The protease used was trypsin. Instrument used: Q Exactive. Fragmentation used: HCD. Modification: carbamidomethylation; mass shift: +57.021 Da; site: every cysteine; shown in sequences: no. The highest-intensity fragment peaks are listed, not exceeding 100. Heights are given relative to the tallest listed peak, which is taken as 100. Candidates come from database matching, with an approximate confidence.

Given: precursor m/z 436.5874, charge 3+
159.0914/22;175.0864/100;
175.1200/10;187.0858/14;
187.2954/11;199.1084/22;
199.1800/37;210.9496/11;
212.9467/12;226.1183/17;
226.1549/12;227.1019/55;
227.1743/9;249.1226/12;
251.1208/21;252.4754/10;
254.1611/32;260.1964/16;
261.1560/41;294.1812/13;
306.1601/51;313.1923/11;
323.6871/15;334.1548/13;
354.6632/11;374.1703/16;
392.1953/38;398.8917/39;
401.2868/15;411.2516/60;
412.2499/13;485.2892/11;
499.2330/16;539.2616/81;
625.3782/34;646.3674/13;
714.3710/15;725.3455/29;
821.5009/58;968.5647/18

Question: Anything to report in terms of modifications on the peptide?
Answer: None.

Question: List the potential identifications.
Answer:
1) IPEFPVSHLIR: high

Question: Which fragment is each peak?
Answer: {"y1": 175.1200, "y3": 401.2868, "y5": 625.3782, "y5(2+)": 313.1923, "y7": 821.5009, "y7(2+)": 411.2516, "y8": 968.5647, "y10(3+)": 398.8917}